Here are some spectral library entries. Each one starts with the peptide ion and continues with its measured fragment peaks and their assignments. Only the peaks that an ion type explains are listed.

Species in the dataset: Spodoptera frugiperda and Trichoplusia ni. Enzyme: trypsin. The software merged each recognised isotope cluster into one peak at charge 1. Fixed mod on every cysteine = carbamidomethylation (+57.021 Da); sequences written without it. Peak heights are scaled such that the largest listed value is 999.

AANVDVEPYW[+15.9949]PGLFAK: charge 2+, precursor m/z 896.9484
(115.087,125) a(2)
(120.081,152) immonium F
(129.102,170) y(1)-H2O
(130.086,82) y(1)-NH3
(136.076,182) immonium Y
(143.081,254) b(2)
(147.113,199) y(1)
(155.081,67) internal PG
(186.087,151) internal AN
(186.123,300) internal NV-CO
(187.108,89) internal VD-CO
(214.118,251) internal NV
(215.102,118) internal VD
(218.150,83) y(2)
(233.128,77) internal PY-CO
(257.124,673) b(3)
(261.123,111) internal PY
(268.165,181) internal PGL
(328.197,192) a(4)
(329.145,206) internal NVD
(356.193,112) b(4)
(365.217,183) y(3)
(366.145,86) internal YW[+15.9949]
(400.181,68) internal ANVD
(415.233,106) internal PGLF
(454.188,95) b(5)-NH3
(463.197,268) internal PYW[+15.9949]
(471.218,158) b(5)
(486.273,121) internal PGLFA
(535.323,70) y(5)
(632.376,999) y(6)
(730.352,70) internal PYW[+15.9949]PGL
(834.448,73) y(7)
(1094.562,383) y(9)
(1205.590,78) y(10)-H2O
(1223.600,89) y(10)
Estimated confidence: strong, 90%

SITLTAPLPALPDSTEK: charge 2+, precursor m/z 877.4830
(129.102,271) y(1)-H2O
(130.086,150) y(1)-NH3
(147.113,242) y(1)
(169.097,179) internal AP
(173.128,463) a(2)
(183.149,130) internal PL-CO
(187.144,166) internal IT-CO
(197.128,156) internal IT-H2O
(201.123,410) b(2)
(211.144,129) internal PL
(215.139,273) internal IT
(258.144,135) y(2)-H2O
(282.181,203) internal APL
(284.161,502) b(3)-H2O
(298.175,331) internal TLT-H2O
(302.171,318) b(3)
(316.187,119) internal TLT
(379.233,234) internal APLP
(397.247,114) b(4)-H2O
(464.235,175) y(4)
(492.318,143) internal PLPAL
(498.291,74) b(5)-H2O
(530.208,73) internal PDSTE
(658.303,86) y(6)-H2O
(676.314,999) y(6)
(789.401,190) y(7)
(957.488,906) y(9)
(1070.563,92) y(10)
(1167.625,820) y(11)
(1238.654,236) y(12)
(1339.707,102) y(13)
Estimated confidence: very strong, 99%